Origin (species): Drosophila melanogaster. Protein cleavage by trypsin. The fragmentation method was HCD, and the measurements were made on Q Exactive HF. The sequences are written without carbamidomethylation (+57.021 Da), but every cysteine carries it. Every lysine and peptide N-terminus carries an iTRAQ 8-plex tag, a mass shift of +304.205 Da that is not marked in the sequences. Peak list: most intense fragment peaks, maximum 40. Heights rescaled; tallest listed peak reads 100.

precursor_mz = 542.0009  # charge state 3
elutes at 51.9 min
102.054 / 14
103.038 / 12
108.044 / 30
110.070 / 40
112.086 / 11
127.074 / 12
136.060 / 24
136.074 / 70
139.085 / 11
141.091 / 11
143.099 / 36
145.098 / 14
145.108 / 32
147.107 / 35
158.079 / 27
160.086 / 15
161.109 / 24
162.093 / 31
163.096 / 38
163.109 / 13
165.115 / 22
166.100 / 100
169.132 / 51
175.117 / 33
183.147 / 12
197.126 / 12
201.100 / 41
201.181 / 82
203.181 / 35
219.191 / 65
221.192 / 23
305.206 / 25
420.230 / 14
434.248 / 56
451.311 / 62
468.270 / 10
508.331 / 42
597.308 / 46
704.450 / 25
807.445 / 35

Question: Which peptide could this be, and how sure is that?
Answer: EYPLIPVGK (prob. 99%)

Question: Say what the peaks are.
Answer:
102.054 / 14 imm. E
103.038 / 12 none
108.044 / 30 none
110.070 / 40 none
112.086 / 11 none
127.074 / 12 none
136.060 / 24 none
136.074 / 70 imm. Y
139.085 / 11 none
141.091 / 11 none
143.099 / 36 none
145.098 / 14 none
145.108 / 32 none
147.107 / 35 none
158.079 / 27 none
160.086 / 15 none
161.109 / 24 none
162.093 / 31 none
163.096 / 38 none
163.109 / 13 none
165.115 / 22 none
166.100 / 100 none
169.132 / 51 none
175.117 / 33 none
183.147 / 12 none
197.126 / 12 none
201.100 / 41 none
201.181 / 82 none
203.181 / 35 none
219.191 / 65 none
221.192 / 23 none
305.206 / 25 intact tag
420.230 / 14 none
434.248 / 56 b(1)
451.311 / 62 y(1)
468.270 / 10 none
508.331 / 42 y(2)
597.308 / 46 b(2)
704.450 / 25 y(4)
807.445 / 35 b(4)

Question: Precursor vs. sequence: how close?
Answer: From the calculated m/z, 542.0025, an error of -3.0 ppm follows.

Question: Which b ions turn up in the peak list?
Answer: b1, b2 and b4.